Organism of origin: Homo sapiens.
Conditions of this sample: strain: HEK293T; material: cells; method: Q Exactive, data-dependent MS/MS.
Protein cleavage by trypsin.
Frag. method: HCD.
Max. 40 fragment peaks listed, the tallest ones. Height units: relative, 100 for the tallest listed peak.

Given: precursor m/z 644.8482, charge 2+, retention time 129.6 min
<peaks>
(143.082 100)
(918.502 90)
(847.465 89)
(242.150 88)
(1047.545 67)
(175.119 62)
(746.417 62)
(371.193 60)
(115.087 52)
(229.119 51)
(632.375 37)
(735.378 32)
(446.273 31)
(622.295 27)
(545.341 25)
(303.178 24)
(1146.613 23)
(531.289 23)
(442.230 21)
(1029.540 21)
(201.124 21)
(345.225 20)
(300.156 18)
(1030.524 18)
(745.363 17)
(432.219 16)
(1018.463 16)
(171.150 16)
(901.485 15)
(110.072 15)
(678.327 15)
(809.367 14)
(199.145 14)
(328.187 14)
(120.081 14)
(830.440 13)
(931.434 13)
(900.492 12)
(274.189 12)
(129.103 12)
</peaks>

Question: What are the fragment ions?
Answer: b1 (143.082); y9 (918.502); y8 (847.465); b2 (242.150); y10 (1047.545); y1 (175.119); y7 (746.417); b3 (371.193); a1 (115.087); internal VE (229.119); y6 (632.375); y4 (446.273); y5 (545.341); y11 (1146.613); b4 (442.230); y10-H2O (1029.540); internal VT (201.124); y3 (345.225); internal VEA (300.156); y10-NH3 (1030.524); y8-NH3 (830.440); y9-H2O (900.492); y2 (274.189)

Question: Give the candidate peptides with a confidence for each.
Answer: [Carbamyl]-VVEATNSVTAVR
Match probability: 0.99

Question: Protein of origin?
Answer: Transcriptional regulator ATRX (ATRX, P46100), residues 2335 to 2346.

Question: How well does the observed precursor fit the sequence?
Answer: The theoretical m/z is 644.8464, which gives an error of +2.8 ppm.

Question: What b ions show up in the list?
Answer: b1, b2, b3 and b4.

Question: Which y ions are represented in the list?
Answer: y1, y2, y3, y4, y5, y6, y7, y8, y9, y10 and y11.